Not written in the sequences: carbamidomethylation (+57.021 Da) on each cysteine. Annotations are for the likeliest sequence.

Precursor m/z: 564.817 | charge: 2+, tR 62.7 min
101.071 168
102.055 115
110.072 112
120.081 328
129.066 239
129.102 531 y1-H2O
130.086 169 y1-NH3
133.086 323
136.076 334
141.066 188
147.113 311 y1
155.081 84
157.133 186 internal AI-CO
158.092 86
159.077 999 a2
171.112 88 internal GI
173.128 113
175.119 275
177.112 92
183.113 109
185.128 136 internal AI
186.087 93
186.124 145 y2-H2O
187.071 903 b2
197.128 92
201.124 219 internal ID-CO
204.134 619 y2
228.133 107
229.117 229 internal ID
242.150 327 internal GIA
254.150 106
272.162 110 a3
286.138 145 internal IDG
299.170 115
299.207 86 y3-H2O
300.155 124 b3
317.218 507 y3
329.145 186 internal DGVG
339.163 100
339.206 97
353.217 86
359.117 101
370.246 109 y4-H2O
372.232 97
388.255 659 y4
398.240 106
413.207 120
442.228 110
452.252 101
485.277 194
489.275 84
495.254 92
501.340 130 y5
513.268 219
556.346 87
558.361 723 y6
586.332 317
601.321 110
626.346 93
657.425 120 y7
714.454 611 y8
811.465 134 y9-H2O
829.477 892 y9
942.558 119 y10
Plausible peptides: {"DAIDGVGIALGK": "very strong"}
Backbone bonds with an ion: 10 of 11

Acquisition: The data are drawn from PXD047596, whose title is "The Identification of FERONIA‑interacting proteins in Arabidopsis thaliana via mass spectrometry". The biological source of the sample is Arabidopsis thaliana. Digestion was done with trypsin. Setup: Q Exactive HF-X, HCD.